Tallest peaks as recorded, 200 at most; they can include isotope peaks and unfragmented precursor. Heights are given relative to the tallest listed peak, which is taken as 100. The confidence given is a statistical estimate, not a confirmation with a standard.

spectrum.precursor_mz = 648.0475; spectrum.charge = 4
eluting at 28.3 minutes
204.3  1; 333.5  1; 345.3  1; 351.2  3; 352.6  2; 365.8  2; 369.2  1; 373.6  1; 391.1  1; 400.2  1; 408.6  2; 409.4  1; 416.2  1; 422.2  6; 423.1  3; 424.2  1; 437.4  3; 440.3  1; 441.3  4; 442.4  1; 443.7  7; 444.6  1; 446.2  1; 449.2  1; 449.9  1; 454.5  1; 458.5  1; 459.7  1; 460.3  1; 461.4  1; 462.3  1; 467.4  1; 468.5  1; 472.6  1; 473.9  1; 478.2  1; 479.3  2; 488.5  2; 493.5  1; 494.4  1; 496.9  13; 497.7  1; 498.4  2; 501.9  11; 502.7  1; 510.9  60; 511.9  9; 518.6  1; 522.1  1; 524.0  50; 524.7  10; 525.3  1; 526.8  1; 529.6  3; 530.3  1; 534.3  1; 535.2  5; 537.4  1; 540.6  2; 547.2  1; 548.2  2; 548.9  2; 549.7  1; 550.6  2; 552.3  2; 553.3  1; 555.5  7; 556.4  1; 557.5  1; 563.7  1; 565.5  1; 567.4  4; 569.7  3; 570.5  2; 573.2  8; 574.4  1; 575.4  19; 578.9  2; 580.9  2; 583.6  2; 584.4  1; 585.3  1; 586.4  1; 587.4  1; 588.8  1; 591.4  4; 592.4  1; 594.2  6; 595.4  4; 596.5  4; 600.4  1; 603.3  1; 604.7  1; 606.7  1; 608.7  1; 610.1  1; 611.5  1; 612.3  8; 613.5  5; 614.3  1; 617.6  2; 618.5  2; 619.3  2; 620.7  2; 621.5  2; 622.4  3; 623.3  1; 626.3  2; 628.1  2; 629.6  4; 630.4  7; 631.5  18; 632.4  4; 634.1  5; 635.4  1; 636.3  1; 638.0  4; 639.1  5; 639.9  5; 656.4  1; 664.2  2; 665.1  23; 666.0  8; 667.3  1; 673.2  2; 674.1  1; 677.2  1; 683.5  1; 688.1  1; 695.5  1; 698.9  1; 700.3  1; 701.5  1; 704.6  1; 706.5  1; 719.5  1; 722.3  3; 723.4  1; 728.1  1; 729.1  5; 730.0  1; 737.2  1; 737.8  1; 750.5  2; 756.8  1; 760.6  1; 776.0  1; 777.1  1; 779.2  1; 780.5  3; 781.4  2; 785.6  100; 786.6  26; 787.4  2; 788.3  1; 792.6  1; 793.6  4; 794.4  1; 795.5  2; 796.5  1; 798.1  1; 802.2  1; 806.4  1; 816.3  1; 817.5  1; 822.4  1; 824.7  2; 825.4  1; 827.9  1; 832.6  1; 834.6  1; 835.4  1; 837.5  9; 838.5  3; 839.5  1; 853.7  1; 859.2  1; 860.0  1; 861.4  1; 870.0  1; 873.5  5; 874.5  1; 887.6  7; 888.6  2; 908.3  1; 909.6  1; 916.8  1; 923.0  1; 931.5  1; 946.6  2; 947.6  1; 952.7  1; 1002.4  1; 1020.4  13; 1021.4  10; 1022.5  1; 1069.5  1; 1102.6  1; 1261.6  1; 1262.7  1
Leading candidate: GEHGPP[Oxidation]GPAGFP[Oxidation]GAP[Oxidation]GQNGEP[Oxidation]GAKGER - doubtful, 35%
What each peak is:
y16²⁺: 785.6
b11²⁺: 510.9
y16³⁺: 524.0
y13²⁺: 665.1
b14²⁺: 631.5
b11: 1020.4
b11-H2O²⁺: 501.9
b11 13C: 1021.4
b18²⁺: 837.5
y18²⁺: 887.6
y15²⁺: 729.1
b10: 873.5
b6: 591.4
b17²⁺: 780.5
b10 13C: 874.5
b6 13C: 592.4

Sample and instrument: Sample species: Rattus norvegicus. The study compares the extracellular matrix proteome of the outer fraction (capsule, subcapsular cells and zona glomerulosa) and the inner fraction (zona fasciculata/reticularis) of the rat adrenal cortex after decellularization. Samples from male and female rats (three pooled samples per sex and fraction, five animals each) were also compared by sex using label-free quantification. Conditions of this sample: strain: Sprague-Dawley; extract: decellularized extracellular matrix; sex: female. Protease used: trypsin. Peptides were fragmented with CID and the spectra were recorded on LTQ Orbitrap Velos. Expect fragment mass errors of up to 0.5 m/z.